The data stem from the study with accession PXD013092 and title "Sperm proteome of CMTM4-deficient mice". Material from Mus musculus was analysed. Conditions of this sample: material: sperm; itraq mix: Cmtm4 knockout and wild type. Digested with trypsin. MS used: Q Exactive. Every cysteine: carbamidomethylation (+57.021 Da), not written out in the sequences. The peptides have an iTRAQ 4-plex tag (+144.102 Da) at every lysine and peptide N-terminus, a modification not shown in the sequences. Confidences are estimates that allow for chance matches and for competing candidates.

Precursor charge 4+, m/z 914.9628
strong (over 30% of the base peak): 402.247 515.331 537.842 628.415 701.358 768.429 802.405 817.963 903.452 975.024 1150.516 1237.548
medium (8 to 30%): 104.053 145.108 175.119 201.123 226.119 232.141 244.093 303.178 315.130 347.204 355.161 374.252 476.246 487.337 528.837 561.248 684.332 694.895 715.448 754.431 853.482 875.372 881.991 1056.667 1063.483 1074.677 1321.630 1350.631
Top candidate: SAVLISSKPGCFVAGADINMLSSCTTPQEATR - firm, 99%
Modified residues: only the fixed ones
Formula: C149[13C]6H258N42[15N]2O51S3
Precursor mass error: -0.8 ppm
Intensity explained: 96%
Bond coverage: 23 of 31
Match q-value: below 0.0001
Source protein: Trifunctional enzyme subunit alpha, mitochondrial (Hadha, Q8BMS1)
Location: 87-118
Organism: Mus musculus
Precursor neutral mass: 3655.822 Da
Stretches of unproven order: S7-K8, P9-C11, A16-D17, I18-M20, P27-Q28, A30-T31
Labelled peaks: Imm-M (104.053) | cleaved tag (145.108) | y1 (175.119) | internal IS (201.123) | internal PQ (226.119) | b1 (232.141) | internal GAD (244.093) | b2 (303.178) | internal AGAD (315.130) | y3 (347.204) | internal PQE (355.161) | a3 (374.252) | b3 (402.247) | y4 (476.246) | a4 (487.337) | b4 (515.331) | b8-H2O²⁺ (528.837) | b8²⁺ (537.842) | internal PGCFV (561.248) | b5 (628.415) | y6-NH3 (684.332) | b11²⁺ (694.895) | y6 (701.358) | b6 (715.448) | b12²⁺ (768.429) | y7 (802.405) | b13²⁺ (817.963) | b14²⁺ (853.482) | b15²⁺ (881.991) | y8 (903.452) | b17²⁺ (975.024) | b8-H2O (1056.667) | y9 (1063.483) | b8 (1074.677) | y10 (1150.516) | y11 (1237.548) | y12 (1350.631)